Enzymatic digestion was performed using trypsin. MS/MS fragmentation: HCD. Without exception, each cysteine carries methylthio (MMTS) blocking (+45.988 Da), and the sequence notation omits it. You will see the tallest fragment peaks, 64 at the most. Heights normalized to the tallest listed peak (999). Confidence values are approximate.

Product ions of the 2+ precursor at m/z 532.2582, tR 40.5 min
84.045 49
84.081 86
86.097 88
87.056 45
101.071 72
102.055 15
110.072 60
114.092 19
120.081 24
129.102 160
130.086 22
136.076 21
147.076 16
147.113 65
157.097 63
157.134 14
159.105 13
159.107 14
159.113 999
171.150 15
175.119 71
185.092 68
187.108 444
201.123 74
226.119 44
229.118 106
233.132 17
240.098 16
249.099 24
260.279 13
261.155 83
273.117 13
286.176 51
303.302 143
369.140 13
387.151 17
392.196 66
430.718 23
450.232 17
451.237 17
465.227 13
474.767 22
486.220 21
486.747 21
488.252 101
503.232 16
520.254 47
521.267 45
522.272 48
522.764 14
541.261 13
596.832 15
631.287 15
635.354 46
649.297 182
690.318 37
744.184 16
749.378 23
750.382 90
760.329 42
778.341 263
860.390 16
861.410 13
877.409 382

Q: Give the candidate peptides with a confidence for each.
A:
#1 SVVEEQMNK 99%

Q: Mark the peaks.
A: 147.113 is y1, 261.155 is y2, 392.196 is y3, 520.254 is y4, 649.297 is y5, 778.341 is y6, 877.409 is y7, 187.108 is b2, 286.176 is b3, 129.102 is y1-18, 130.086 is y1-17, 503.232 is y4-17, 631.287 is y5-18, 760.329 is y6-18, 159.113 is a2, 201.123 is int VE-28, 229.118 is int VE, 369.140 is int EEQ-18, 387.151 is int EEQ, 486.220 is int VEEQ, 84.045 is imm. E-18, 84.081 is imm. K-17, 87.056 is imm. N, 101.071 is imm. Q, 102.055 is imm. E